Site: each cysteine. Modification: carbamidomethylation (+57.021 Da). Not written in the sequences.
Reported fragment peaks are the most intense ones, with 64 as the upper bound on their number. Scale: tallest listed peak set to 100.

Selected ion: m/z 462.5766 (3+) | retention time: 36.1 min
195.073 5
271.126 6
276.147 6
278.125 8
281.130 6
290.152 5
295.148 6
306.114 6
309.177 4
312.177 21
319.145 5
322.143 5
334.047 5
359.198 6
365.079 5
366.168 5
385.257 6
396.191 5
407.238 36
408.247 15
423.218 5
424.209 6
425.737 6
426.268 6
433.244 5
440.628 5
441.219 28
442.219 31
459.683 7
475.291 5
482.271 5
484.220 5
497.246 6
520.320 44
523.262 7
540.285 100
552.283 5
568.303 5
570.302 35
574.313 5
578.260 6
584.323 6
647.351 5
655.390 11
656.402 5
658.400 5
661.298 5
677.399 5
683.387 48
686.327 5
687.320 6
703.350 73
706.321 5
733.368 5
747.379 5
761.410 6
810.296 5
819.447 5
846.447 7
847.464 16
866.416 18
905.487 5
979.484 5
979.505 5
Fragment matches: 312.177: y2, 441.219: y3, 540.285: y4, 703.350: y5, 866.416: y6, 979.505: y7, 568.303: y9++, 407.238: b4, 520.320: b5, 683.387: b6, 846.447: b7, 295.148: y2-NH3, 523.262: y4-NH3, 686.327: y5-NH3, 655.390: a6, 433.244: int. GVLY
ID: IHGVLYYVEHR (0.99)
Formula: C65H96N18O16
Theoretical neutral mass: 1384.7252 Da
Precursor mass error: -12.4 ppm
Matched intensity: 56%
Bond coverage: 7 of 10
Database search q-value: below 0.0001
From protein: Prolyl endopeptidase-like (PREPL, Q4J6C6)
Location: 296-306
Measured neutral mass: 1384.708 Da

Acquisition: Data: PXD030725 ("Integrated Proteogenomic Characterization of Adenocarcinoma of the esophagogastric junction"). Sample: Homo sapiens. Sample details: material: esophagogastric junction tissue. For digestion, trypsin was used. Acquisition instrument: autoflex.